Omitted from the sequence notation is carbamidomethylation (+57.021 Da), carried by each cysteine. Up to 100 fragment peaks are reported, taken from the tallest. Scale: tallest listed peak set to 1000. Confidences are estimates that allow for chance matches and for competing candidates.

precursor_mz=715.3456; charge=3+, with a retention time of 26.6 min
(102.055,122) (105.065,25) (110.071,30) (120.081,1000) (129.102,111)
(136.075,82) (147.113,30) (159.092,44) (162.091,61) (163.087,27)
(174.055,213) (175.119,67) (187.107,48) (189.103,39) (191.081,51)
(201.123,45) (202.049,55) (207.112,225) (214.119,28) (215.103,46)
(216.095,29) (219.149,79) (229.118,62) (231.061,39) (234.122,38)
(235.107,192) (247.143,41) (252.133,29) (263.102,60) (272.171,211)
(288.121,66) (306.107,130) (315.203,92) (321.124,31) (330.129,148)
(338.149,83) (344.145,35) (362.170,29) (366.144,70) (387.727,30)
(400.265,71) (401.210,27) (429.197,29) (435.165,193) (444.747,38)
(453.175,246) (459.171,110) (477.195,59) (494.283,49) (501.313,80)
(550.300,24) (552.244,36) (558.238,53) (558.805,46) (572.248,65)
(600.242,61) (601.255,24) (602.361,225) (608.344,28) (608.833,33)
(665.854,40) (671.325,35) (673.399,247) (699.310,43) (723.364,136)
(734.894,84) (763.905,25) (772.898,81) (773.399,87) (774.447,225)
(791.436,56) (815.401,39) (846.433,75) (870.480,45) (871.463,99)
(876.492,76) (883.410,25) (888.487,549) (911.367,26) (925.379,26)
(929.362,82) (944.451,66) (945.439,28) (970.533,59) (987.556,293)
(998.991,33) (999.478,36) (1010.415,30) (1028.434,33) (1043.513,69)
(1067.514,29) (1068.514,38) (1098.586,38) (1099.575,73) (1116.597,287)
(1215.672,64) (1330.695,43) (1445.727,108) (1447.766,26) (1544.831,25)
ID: FSW[+31.9898]FVDDVEVNTATTKPR
Confidence: fairly confident
PTMs: dioxidation on W3 | Molecular formula: C96H142N24O32 | Monoisotopic mass: 2143.0222 Da | Backbone bonds with an ion: 17 of 17 | Precursor neutral mass: 2143.015 Da | Order taken from the database: none
Interpreted peaks: 120.081 [imm. F], 888.487 [y(8)], 987.556 [y(9)], 1116.597 [y(10)], 673.399 [y(6)], 453.175 [b(3)], 207.112 [a(2)], 602.361 [y(5)], 774.447 [y(7)], 272.171 [y(2)], 435.165 [b(3)-18], 235.107 [b(2)], 330.129 [VDD internal], 723.364 [y(13)(2+)], 306.107 [SW[+31.9898] internal], 102.055 [imm. E], 459.171 [DDVE internal], 1445.727 [y(13)], 871.463 [y(8)-17], 773.399 [y(14)(2+) 13C], 338.149 [W[+31.9898]F-28 internal], 929.362 [b(7)], 772.898 [y(14)(2+)], 501.313 [y(4)], 219.149 [FV-28 internal], 846.433 [y(15)(2+)], 1099.575 [y(10)-17], 400.265 [y(3)], 366.144 [W[+31.9898]F internal], 175.119 [y(1)], 572.248 [a(4)], 1215.672 [y(11)], 229.118 [VE internal], 600.242 [b(4)], 970.533 [y(9)-17], 477.195 [FVDD internal], 494.283 [y(9)(2+)], 187.107 [VD-28 internal], 215.103 [VD internal], 558.805 [y(10)(2+)], 201.123 [VE-28 internal], 870.480 [y(8)-18], 159.092 [imm. W], 699.310 [b(5)], 1330.695 [y(12)], 247.143 [FV internal], 665.854 [y(12)(2+)], 231.061 [DD internal], 1098.586 [y(10)-18], 444.747 [y(8)(2+)], 552.244 [SW[+31.9898]FV internal], 344.145 [DVE internal], 1028.434 [b(8)], 998.991 [y(17)(2+)], 387.727 [y(7)(2+)], 1010.415 [b(8)-18], 362.170 [FVD internal], 429.197 [VDDV internal], 214.119 [VN internal], 608.344 [y(11)(2+)]

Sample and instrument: Protease for the digest: trypsin. Instrument for these spectra: Orbitrap Exploris 480.